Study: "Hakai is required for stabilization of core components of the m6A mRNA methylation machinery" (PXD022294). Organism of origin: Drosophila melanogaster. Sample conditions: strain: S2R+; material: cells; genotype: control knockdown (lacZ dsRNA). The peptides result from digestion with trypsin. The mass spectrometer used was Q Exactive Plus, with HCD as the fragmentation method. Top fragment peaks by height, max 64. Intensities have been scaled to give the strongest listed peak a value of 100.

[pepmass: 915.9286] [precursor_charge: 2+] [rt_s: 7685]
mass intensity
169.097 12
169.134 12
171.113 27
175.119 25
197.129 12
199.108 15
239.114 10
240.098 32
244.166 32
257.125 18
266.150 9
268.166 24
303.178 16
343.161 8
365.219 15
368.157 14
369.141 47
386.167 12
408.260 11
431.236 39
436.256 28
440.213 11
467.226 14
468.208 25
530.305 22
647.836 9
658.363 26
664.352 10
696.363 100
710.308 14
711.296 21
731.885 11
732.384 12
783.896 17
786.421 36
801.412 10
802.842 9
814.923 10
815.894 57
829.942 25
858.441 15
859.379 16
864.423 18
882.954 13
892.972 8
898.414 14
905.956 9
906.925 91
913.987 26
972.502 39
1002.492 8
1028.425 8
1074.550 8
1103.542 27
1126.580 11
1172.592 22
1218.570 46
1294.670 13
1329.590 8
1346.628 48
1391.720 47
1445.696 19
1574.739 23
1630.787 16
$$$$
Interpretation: QQEVQDMWQQVQQR (prob. 99%)
Chemical formula: C76H119N25O26S
Calculated mass: 1829.8479 Da
Explained intensity: 48%
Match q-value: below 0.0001
Protein match: Karst, isoform E (kst, A8JNJ6)
Protein positions: 1212-1225
Protein's organism: Drosophila melanogaster
Observed mass: 1829.843 Da
Order taken from the database: none
Peak labels: 175.119 y1; 239.114 b2-H2O; 240.098 b2-NH3; 257.125 b2; 303.178 y2; 343.161 VQD internal; 368.157 b3-H2O; 369.141 b3-NH3; 386.167 b3; 431.236 y3; 467.226 b4-H2O; 468.208 b4-NH3; 530.305 y4; 658.363 y5; 710.308 b6-H2O; 711.296 b6-NH3; 786.421 y6; 906.925 p-H2O^2; 972.502 y7; 1103.542 y8; 1218.570 y9; 1329.590 y10-NH3; 1346.628 y10; 1445.696 y11; 1574.739 y12